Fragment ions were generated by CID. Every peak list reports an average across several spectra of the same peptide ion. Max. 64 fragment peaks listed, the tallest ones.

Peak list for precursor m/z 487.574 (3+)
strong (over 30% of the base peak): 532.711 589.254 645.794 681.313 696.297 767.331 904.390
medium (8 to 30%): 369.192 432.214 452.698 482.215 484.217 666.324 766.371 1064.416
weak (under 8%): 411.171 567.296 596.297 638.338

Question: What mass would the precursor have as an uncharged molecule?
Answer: 1459.700 Da [(m/z − 1.00728) × 3].

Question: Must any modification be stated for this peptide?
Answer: Yes, the peptide bears carbamidomethylation on C5.

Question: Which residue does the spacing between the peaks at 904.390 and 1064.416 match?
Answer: The gap comes to 160.026. The residue that fits is cysteine (C) with carbamidomethylation, residue mass 160.031.

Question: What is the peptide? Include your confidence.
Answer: VAILC(+57.02)HAPDDGHR
Conf.: very strong, 99%

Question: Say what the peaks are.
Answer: [(369.19, "y3"), (411.17, "internal-LC(+57.02)H"), (452.70, "y8 2+"), (482.22, "internal-LC(+57.02)HA"), (484.22, "y4"), (532.71, "y9 2+"), (589.25, "y10 2+"), (645.79, "y11 2+"), (681.31, "y12 2+"), (696.30, "y6"), (767.33, "y7"), (904.39, "y8"), (1064.42, "y9")]

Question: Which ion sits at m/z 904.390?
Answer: m/z: 904.390 | Ion: y8 | Description: the last 8 residues (HAPDDGHR), charge 1+